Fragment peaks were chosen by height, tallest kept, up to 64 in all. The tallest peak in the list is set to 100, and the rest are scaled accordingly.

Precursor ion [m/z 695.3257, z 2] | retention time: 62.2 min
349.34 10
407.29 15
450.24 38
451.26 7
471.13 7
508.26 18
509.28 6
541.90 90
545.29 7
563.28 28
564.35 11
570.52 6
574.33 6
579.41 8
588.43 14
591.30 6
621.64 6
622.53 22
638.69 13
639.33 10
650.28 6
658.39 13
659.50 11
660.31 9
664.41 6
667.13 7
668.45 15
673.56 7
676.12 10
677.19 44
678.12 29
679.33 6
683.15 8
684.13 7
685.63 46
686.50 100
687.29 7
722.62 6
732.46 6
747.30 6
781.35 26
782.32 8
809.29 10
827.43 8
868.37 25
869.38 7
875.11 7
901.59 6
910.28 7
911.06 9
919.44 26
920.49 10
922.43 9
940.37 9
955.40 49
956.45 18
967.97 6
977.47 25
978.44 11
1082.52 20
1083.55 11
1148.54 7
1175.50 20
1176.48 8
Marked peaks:
450.24 → y3+
563.28 → y4+
781.35 → y6+
868.37 → y7+
955.40 → y8+
1175.50 → y10+
588.43 → y10++
638.69 → y11++
827.43 → b8+
940.37 → b9+
545.29 → y4-H2O+
579.41 → y10-H2O++
591.30 → b6-H2O+
809.29 → b8-H2O+
922.43 → b9-H2O+
407.29 → a4+
686.50 → parent-H2O++
451.26 → y3+ isotope
564.35 → y4+ isotope
782.32 → y6+ isotope
869.38 → y7+ isotope
956.45 → y8+ isotope
1176.48 → y10+ isotope
Peptide matches:
* LTGYSSSMITC[Propionamide]R (0.70)
Neutral mass: 1388.637 Da

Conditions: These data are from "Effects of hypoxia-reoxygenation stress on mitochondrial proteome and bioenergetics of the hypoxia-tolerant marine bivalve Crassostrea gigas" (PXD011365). Sample organism: Magallana gigas. Experimental condition: material: gill mitochondria; extract: phosphoprotein-enriched mitochondrial proteins. Protease: trypsin. Ion dissociation was performed by CID. Fragment masses are of low resolution, good to about 0.5 m/z.